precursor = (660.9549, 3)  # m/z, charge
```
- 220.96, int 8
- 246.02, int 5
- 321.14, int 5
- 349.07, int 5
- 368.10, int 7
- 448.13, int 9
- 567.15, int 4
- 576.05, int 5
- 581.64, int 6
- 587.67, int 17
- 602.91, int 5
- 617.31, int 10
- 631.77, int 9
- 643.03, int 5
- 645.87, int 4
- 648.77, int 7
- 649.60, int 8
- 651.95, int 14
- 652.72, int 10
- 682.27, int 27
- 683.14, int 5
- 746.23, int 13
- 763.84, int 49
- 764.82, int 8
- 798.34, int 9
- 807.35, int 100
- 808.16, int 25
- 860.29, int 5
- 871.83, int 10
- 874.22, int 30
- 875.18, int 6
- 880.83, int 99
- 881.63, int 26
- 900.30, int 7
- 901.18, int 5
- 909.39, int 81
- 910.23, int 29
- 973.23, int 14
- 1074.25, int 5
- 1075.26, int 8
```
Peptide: YGFSYTEEAYHEELDK
Match confidence: 99%
Modified residues: none | Calculated mass: 1979.8425 Da | Error: +0.2 ppm | Matched intensity: 60% | Source protein: AB hydrolase-1 domain-containing protein (KP509_31G023700, A0A8T2QY89) | Location: 163-178 | Measured neutral mass: 1979.843 Da | Order not fixed by the main ion series: E8-L14, D15-K16
Peak assignments: {"b2": 220.96, "b3": 368.10, "y9^2": 567.15, "y14^3": 587.67, "y10^2": 631.77, "y11^2": 682.27, "y12^2": 763.84, "y13-H2O^2": 798.34, "y13^2": 807.35, "b14^2": 860.29, "y14-H2O^2": 871.83, "y14^2": 880.83, "y15^2": 909.39}

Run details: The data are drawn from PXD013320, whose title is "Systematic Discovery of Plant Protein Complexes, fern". The sample was taken from Ceratopteris richardii. Sample conditions: run type: fraction series; material: frond extract; extract: native extract, size exclusion chromatography. The proteins had been digested by trypsin. Measured on Orbitrap Fusion. Fragments were measured at unit resolution, so match them within 0.5 m/z.